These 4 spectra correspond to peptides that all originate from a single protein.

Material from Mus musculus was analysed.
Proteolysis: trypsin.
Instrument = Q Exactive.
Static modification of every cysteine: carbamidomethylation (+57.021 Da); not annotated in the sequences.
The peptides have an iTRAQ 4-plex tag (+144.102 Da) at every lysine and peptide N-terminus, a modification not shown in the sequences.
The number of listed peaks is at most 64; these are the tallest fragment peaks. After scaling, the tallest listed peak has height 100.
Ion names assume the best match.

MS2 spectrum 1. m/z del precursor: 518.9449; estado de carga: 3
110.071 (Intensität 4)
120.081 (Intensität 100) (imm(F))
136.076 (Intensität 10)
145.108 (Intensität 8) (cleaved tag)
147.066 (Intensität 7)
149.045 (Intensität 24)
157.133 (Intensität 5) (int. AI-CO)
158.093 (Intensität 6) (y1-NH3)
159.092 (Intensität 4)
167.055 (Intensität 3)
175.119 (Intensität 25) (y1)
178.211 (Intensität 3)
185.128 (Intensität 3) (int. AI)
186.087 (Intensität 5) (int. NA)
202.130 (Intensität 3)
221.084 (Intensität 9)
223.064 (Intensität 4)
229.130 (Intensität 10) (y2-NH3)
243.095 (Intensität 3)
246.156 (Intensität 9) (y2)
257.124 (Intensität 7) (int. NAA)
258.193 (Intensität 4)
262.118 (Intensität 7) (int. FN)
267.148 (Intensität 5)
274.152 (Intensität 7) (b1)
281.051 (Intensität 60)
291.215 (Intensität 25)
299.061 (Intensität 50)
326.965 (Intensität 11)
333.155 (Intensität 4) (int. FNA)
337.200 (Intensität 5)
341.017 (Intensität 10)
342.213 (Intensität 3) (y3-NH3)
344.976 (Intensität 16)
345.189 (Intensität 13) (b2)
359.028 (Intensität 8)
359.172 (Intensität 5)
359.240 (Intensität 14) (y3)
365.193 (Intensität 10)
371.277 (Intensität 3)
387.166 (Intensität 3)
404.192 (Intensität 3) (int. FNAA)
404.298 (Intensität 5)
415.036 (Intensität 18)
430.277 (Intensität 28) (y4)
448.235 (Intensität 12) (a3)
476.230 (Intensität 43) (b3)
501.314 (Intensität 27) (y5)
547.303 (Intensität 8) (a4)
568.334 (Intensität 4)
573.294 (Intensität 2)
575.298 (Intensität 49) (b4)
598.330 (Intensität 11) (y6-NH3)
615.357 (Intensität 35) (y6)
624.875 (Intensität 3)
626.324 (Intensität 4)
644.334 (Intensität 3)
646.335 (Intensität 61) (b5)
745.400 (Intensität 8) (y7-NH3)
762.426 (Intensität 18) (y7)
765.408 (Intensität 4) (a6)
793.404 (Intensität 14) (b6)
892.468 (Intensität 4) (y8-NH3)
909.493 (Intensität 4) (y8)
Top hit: EAMVAFFNAAIAR, 0.99

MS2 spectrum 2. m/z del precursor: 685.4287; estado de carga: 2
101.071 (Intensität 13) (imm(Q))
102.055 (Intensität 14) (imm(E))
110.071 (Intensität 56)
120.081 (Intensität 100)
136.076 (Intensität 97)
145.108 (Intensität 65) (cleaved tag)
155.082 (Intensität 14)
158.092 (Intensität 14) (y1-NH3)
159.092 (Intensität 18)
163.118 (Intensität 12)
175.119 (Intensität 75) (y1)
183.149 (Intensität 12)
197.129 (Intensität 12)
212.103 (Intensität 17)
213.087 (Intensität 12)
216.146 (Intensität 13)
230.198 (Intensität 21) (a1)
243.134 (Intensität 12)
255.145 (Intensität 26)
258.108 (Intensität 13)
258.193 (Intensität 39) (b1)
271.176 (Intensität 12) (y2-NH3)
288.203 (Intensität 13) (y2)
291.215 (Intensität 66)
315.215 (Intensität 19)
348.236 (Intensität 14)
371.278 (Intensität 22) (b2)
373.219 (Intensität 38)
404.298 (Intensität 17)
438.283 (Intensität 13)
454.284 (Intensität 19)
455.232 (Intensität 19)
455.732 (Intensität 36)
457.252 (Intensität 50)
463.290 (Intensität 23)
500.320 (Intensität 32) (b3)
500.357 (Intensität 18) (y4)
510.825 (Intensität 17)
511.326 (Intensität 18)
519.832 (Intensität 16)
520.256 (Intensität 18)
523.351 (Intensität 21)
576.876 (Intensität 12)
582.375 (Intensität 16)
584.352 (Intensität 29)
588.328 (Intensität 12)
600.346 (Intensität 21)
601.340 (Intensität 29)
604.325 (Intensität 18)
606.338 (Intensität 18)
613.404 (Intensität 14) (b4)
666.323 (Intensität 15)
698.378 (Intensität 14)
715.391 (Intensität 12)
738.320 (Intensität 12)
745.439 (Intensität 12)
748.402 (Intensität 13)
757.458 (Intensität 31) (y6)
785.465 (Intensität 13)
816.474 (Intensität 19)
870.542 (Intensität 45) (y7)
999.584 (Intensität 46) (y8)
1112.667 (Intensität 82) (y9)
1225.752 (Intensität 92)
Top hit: LLELQELVLR, 0.99

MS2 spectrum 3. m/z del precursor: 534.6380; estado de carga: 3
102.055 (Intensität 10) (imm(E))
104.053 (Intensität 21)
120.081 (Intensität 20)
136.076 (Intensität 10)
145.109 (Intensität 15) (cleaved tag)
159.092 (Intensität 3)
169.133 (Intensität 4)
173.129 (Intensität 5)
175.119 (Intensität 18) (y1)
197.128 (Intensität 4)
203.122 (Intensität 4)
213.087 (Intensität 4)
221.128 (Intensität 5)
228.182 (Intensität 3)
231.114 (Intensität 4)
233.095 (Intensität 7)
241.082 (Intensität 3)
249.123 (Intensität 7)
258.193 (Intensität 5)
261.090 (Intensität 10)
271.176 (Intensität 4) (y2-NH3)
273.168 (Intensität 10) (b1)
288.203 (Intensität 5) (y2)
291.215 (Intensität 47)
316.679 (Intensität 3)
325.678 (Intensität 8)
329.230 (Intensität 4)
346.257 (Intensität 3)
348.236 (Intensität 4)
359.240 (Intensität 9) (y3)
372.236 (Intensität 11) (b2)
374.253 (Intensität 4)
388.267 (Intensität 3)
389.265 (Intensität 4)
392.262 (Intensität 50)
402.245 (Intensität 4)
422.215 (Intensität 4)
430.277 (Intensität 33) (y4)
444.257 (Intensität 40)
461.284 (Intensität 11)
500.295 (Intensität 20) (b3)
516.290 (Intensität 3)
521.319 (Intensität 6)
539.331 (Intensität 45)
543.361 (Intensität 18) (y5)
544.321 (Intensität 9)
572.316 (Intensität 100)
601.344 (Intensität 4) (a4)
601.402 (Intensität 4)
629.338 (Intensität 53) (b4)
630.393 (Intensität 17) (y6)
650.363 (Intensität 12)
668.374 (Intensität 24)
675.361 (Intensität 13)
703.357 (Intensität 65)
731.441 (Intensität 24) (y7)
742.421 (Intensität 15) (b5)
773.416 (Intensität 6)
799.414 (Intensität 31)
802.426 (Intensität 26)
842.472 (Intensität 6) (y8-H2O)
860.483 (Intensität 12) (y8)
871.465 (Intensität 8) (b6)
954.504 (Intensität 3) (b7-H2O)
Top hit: QVQELETSLAALR, 0.99

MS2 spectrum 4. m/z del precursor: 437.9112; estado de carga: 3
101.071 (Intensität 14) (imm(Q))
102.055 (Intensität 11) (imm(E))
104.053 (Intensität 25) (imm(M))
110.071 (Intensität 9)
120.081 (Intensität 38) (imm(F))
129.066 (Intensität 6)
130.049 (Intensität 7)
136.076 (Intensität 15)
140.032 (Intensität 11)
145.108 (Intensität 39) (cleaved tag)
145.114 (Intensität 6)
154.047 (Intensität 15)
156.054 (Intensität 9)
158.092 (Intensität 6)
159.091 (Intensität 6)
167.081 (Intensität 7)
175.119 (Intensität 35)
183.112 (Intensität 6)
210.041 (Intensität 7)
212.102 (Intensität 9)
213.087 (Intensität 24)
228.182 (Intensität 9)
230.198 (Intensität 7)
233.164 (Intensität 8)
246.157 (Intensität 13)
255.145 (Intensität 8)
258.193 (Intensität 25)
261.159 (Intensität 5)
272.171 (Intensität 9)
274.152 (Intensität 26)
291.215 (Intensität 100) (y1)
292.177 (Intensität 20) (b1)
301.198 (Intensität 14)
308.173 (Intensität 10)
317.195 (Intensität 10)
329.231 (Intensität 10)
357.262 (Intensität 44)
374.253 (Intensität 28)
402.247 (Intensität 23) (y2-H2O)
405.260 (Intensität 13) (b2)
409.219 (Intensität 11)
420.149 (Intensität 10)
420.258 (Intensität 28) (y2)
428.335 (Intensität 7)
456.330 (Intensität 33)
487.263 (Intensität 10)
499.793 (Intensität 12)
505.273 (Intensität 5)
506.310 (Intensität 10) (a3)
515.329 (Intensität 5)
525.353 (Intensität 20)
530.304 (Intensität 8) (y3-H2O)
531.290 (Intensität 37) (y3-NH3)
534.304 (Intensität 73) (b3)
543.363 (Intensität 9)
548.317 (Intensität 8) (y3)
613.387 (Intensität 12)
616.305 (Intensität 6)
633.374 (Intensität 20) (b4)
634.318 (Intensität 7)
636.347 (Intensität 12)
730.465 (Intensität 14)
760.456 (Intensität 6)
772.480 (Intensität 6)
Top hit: FLEVMQEK, 0.99

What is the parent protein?
Golgin subfamily A member 2 (Golga2, Q921M4).

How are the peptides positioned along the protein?
QVQELETSLAALR (431-443), EAMVAFFNAAIAR (731-743), FLEVMQEK (809-816), LLELQELVLR (879-888).

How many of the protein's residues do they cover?
44 of the 999 residues, or 4%.